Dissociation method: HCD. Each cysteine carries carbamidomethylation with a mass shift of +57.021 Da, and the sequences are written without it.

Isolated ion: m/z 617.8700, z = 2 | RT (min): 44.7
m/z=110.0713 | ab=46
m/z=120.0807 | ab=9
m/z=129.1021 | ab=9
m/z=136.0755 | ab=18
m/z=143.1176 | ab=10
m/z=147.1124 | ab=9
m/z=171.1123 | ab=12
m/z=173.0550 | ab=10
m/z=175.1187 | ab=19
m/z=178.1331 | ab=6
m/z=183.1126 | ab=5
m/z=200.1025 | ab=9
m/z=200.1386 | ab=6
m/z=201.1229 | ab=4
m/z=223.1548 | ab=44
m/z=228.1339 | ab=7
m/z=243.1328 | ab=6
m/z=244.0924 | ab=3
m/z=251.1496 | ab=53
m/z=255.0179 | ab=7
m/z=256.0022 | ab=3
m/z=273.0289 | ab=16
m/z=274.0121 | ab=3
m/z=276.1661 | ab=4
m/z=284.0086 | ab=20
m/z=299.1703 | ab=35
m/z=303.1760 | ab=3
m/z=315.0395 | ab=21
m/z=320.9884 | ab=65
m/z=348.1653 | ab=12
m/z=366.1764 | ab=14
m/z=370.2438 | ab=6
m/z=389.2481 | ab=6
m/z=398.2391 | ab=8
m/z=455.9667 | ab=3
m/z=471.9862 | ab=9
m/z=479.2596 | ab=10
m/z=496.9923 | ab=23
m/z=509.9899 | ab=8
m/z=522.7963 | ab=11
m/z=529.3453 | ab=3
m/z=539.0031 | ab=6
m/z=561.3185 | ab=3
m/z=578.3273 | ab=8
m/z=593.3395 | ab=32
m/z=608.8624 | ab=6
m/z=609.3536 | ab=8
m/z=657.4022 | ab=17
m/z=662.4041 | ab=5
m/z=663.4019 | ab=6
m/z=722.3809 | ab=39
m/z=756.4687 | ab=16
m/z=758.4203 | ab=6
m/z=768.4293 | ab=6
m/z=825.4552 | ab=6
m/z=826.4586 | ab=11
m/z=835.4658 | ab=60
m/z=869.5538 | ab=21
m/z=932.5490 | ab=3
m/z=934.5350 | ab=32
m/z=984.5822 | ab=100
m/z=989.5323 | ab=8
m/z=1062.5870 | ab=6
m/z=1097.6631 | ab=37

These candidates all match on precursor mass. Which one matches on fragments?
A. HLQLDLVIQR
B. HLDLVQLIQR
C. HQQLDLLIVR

B, which is HLDLVQLIQR. Per candidate, the matched b and y ions number 6 for A, 13 for B and 2 for C.

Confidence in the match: fairly confident, 90%
Matched peaks:
* 175.1187 = y1
* 303.1760 = y2
* 529.3453 = y4
* 657.4022 = y5
* 756.4687 = y6
* 869.5538 = y7
* 984.5822 = y8
* 1097.6631 = y9
* 251.1496 = b2
* 366.1764 = b3
* 479.2596 = b4
* 578.3273 = b5
* 932.5490 = b8
* 348.1653 = b3-H2O
* 223.1548 = a2
* 608.8624 = precursor-H2O^2
* 609.3536 = precursor-NH3^2
* 200.1386 = int. VQ-CO
* 228.1339 = int. VQ
* 110.0713 = H immonium